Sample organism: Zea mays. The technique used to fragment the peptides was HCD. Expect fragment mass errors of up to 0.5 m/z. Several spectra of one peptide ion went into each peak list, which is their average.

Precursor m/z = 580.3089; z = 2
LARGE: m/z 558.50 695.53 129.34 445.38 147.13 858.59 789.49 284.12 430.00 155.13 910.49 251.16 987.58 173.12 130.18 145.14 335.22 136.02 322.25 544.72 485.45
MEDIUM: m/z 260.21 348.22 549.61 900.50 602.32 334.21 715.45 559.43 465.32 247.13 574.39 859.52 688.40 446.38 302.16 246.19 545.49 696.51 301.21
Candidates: {"ATEYHLGQLK": "99%"}
Mods: none
Elemental formula: C52H82N14O16
Calculated monoisotopic mass: 1158.6033 Da
Cleavages seen: 7 of 9
Peak assignments:
* 136.02 = Y immonium
* 145.14 = a2
* 147.13 = y1
* 155.13 = b2-H2O
* 173.12 = b2
* 260.21 = y2
* 284.12 = b3-H2O
* 302.16 = b3
* 348.22 = y6++
* 430.00 = y7++
* 445.38 = y4
* 446.38 = y4 isotope
* 465.32 = b4
* 558.50 = y5
* 559.43 = y5 isotope
* 602.32 = b5
* 695.53 = y6
* 696.51 = y6 isotope
* 715.45 = b6
* 858.59 = y7
* 859.52 = y7 isotope
* 900.50 = b8
* 987.58 = y8